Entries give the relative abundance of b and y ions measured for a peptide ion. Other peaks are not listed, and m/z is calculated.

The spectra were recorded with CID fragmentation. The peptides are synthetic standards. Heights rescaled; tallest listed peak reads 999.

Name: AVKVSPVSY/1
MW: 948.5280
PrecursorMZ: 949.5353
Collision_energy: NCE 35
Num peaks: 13
269.113 20 y2
299.208 20 b3
368.182 40 y3
398.276 260 b4
465.234 430 y4
485.308 649 b5
552.266 579 y5
582.361 100 b6
651.335 120 y6
681.429 470 b7
768.461 999 b8
779.430 509 y7
878.498 50 y8

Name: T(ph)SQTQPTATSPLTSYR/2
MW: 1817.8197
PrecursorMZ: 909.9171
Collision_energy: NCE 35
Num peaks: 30
338.182 30 y2
397.112 60 b3
425.214 50 y3
462.743 30 y8++
498.160 60 b4
526.262 80 y4
548.785 50 y10++
597.312 20 y11++
626.218 140 b5
639.346 30 y5
661.341 60 y12++
711.865 60 y13++
723.271 70 b6
736.399 180 y6
775.894 80 y14++
819.410 30 y15++
823.431 140 y7
824.319 80 b7
895.356 50 b8
924.479 130 y8
995.516 70 y9
996.403 30 b9
1083.435 20 b10
1096.563 30 y10
1193.616 999 y11
1293.572 10 b12
1321.675 70 y12
1394.620 10 b13
1422.722 110 y13
1644.715 30 b15

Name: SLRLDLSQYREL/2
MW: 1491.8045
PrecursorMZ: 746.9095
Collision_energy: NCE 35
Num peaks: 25
261.145 20 y2
357.224 120 b3
398.203 10 y6++
417.246 30 y3
454.745 30 y7++
470.309 60 b4
512.259 20 y8++
538.790 40 b9++
568.801 20 y9++
580.309 70 y4
585.336 969 b5
616.841 350 b10++
646.852 90 y10++
681.362 270 b11++
698.420 180 b6
703.394 110 y11++
708.367 140 y5
785.452 60 b7
795.400 240 y6
908.484 999 y7
913.510 180 b8
1023.511 170 y8
1076.573 100 b9
1136.595 200 y9
1232.675 30 b10

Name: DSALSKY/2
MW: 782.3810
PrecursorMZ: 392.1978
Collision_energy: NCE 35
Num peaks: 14
182.081 615 y1
203.066 359 b2
255.650 13 y4++
274.103 448 b3
291.168 64 y5++
301.661 64 b6++
310.176 102 y2
334.684 26 y6++
387.187 26 b4
397.208 474 y3
474.219 179 b5
510.292 999 y4
581.329 858 y5
602.314 628 b6

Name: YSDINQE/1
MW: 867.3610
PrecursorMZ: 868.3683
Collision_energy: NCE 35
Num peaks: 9
276.119 50 y2
366.130 110 b3
390.162 549 y3
479.214 120 b4
503.246 80 y4
593.257 480 b5
618.273 150 y5
705.305 50 y6
721.315 999 b6

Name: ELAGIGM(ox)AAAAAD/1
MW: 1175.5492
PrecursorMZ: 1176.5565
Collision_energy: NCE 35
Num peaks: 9
418.193 10 y5
489.230 30 y6
759.371 70 b8
806.371 10 y9
830.408 140 b9
863.393 100 y10
901.445 310 b10
972.482 659 b11
1043.519 999 b12

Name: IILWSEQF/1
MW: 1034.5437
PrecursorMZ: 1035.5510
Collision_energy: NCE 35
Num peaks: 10
340.259 50 b3
423.187 40 y3
510.219 70 y4
526.339 230 b4
613.371 90 b5
696.299 400 y5
742.413 400 b6
809.383 440 y6
870.472 999 b7
922.467 20 y7

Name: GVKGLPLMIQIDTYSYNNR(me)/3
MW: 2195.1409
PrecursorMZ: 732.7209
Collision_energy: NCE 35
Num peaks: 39
303.178 40 y2
342.214 30 b4
398.741 40 b8++
415.693 40 y6++
417.220 220 y3
455.298 509 b5
466.217 40 y7++
519.312 320 b10++
523.731 20 y8++
552.350 10 b6
575.854 340 b11++
580.284 579 y4
633.368 250 b12++
644.302 170 y10++
665.434 90 b7
667.316 999 y5
683.892 470 b13++
700.844 180 y11++
765.423 500 b14++
766.364 100 y12++
796.475 280 b8
808.939 340 b15++
822.906 10 y13++
830.379 420 y6
871.433 350 y14++
890.471 210 b16++
909.559 210 b9
931.427 240 y7
947.493 150 b17++
956.485 30 y16++
1004.514 80 b18++
1020.533 20 y17++
1037.618 230 b10
1046.454 569 y8
1150.702 60 b11
1159.538 210 y9
1265.729 30 b12
1287.596 70 y10
1366.776 10 b13

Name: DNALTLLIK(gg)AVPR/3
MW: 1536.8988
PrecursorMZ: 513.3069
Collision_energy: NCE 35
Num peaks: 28
175.119 30 y1
230.077 310 b2
272.172 579 y2
301.114 250 b3
342.711 839 y5++
371.240 370 y3
399.253 460 y6++
414.198 140 b4
442.277 549 y4
455.795 350 y7++
548.822 80 b9++
562.861 629 y9++
584.340 160 b10++
619.403 999 y10++
628.330 50 b6
633.874 40 b11++
654.922 819 y11++
682.401 10 b12++
684.415 110 y5
711.943 20 y12++
741.414 100 b7
797.499 80 y6
854.498 150 b8
910.583 70 y7
1023.667 50 y8
1124.715 100 y9
1167.673 10 b10
1237.799 30 y10

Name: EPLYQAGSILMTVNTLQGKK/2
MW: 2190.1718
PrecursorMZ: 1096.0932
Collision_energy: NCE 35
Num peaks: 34
460.288 91 y4
503.250 68 b4
560.313 23 y10++
573.372 114 y5
616.855 68 y11++
631.309 68 b5
673.397 45 y12++
674.420 159 y6
702.346 136 b6
745.424 91 y14++
759.367 68 b7
780.943 68 y15++
788.462 454 y7
844.972 295 y16++
846.399 136 b8
887.531 227 y8
926.503 386 y17++
959.483 272 b9
983.046 227 y18++
988.579 726 y9
1023.040 227 b19++
1031.572 999 y19++
1072.567 227 b10
1119.619 477 y10
1203.608 114 b11
1232.703 931 y11
1304.656 23 b12
1345.787 318 y12
1403.724 68 b13
1432.819 363 y13
1489.841 818 y14
1560.878 500 y15
1688.936 182 y16
1859.957 23 b17

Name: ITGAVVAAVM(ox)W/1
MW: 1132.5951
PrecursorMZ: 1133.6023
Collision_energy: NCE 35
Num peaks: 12
442.266 20 b5
522.238 50 y4
541.334 30 b6
593.275 170 y5
612.372 180 b7
683.409 689 b8
692.344 180 y6
782.477 919 b9
791.412 50 y7
862.449 10 y8
919.471 40 y9
929.512 999 b10

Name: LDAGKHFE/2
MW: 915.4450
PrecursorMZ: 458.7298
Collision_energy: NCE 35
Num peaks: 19
148.060 110 y1
229.118 220 b2
243.140 10 b5++
280.645 10 y4++
295.129 220 y2
300.155 40 b3
309.156 20 y5++
344.674 999 y6++
357.177 30 b4
385.203 310 b7++
402.188 390 y7++
432.188 110 y3
485.272 20 b5
560.283 70 y4
617.304 150 y5
622.331 80 b6
688.341 390 y6
769.399 120 b7
803.368 100 y7

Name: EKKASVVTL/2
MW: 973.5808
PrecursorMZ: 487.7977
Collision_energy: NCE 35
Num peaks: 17
233.150 999 y2
258.145 22 b2
332.218 132 y3
359.229 11 y7++
371.727 11 b7++
386.240 44 b3
422.250 274 b8++
423.276 252 y8++
431.286 132 y4
457.277 55 b4
518.318 22 y5
544.309 22 b5
589.356 22 y6
643.377 88 b6
717.451 176 y7
742.446 560 b7
843.493 110 b8

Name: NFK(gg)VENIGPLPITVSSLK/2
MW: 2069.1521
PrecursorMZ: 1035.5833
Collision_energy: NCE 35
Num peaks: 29
434.261 60 y4
504.257 70 b3
533.329 20 y5
603.325 70 b4
634.377 100 y6
732.367 60 b5
747.461 20 y7
818.956 10 b14++
844.514 240 y8
846.410 50 b6
905.028 80 y16++
905.989 30 b16++
957.598 20 y9
959.495 370 b7
962.531 10 b17++
978.562 110 y17++
1016.516 100 b8
1054.651 220 y10
1111.672 999 y11
1113.569 20 b9
1224.756 140 y12
1226.653 110 b10
1338.799 150 y13
1436.790 70 b12
1467.842 180 y14
1537.837 10 b13
1566.910 110 y15
1636.906 50 b14
1723.938 20 b15